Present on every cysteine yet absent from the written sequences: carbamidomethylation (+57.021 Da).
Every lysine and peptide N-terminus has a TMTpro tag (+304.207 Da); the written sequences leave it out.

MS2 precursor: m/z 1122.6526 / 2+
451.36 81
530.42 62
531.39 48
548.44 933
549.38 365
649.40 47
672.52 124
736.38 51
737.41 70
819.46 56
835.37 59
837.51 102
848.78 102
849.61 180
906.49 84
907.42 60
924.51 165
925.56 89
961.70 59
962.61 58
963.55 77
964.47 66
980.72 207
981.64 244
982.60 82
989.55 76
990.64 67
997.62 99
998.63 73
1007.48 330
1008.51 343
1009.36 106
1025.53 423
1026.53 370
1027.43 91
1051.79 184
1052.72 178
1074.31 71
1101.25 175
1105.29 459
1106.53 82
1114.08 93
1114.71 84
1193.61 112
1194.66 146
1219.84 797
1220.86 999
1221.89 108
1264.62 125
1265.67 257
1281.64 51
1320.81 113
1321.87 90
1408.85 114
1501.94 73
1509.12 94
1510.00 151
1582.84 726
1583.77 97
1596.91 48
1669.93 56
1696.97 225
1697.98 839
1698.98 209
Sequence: TENSTSTPAAKPK [0.99]
PTMs: only the fixed ones
Calculated monoisotopic mass: 2243.2943 Da
Precursor error: -1.6 ppm
Protein's organism: Rattus norvegicus
Order taken from the database: T1-N3, P8-A9
Identified fragments: 451.36 y1 | 530.42 y2-H2O | 548.44 y2 | 549.38 y2 iso1 | 649.40 b3 | 736.38 b4 | 819.46 b5-H2O | 837.51 b5 | 906.49 b6-H2O | 924.51 b6 | 925.56 b6 iso1 | 963.55 y3-NH3 | 980.72 y3 | 1007.48 b7-H2O | 1008.51 b7-NH3 | 1009.36 b7-NH3 iso1 | 1025.53 b7 | 1051.79 y4 | 1193.61 b9 | 1219.84 y6 | 1264.62 b10 | 1320.81 y7 | 1321.87 y7 iso1 | 1509.12 y9 | 1696.97 b11

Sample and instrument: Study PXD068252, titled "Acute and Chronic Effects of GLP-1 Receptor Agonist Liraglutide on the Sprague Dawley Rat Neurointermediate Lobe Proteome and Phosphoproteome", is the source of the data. Biological source: Rattus norvegicus. Conditions of this sample: material: neurointermediate lobe of pituitary; strain: Sprague Dawley; fraction: 12. Enzyme: trypsin. Acquisition: CID on Orbitrap Fusion Lumos. The fragment scans are low resolution (about ±0.5 m/z).